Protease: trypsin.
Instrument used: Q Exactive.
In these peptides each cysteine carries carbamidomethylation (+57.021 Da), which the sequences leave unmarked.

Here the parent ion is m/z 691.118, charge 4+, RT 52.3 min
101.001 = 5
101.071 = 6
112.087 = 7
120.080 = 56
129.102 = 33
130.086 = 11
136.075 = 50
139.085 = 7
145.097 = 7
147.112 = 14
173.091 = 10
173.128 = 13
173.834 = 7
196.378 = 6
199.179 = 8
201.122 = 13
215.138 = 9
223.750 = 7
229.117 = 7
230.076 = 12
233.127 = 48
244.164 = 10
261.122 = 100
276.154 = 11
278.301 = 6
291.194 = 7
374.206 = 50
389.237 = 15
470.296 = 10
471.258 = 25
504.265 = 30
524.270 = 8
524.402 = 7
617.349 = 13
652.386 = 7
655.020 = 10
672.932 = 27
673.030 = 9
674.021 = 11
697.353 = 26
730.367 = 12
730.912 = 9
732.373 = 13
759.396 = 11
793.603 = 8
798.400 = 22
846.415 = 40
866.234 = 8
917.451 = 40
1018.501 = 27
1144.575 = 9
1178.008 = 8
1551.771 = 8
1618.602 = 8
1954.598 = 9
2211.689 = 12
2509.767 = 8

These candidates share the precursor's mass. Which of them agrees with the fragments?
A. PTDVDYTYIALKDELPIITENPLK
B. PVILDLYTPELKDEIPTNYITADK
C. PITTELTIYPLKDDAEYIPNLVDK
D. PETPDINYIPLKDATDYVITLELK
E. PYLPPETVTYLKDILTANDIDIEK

The answer is E, PYLPPETVTYLKDILTANDIDIEK. The matched b and y ions number 1 for A, 1 for B, 2 for C, 2 for D and 15 for E.

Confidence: 0.99
Fragment annotation: 129.102 y1-H2O, 130.086 y1-NH3, 136.075 imm. Y, 145.097 internal-TA-CO, 147.112 y1, 173.091 internal-TA, 173.128 internal-TV-CO, 201.122 internal-TV, 215.138 internal-LT, 229.117 internal-DI, 230.076 internal-ND, 233.127 a2, 261.122 b2, 276.154 y2, 374.206 b3, 389.237 y3, 470.296 internal-LKDI, 471.258 b4, 504.265 y4, 524.270 internal-PPETV, 617.349 y5, 697.353 b6, 732.373 y6, 759.396 b13(2+), 798.400 b7, 846.415 y7, 917.451 y8, 1018.501 y9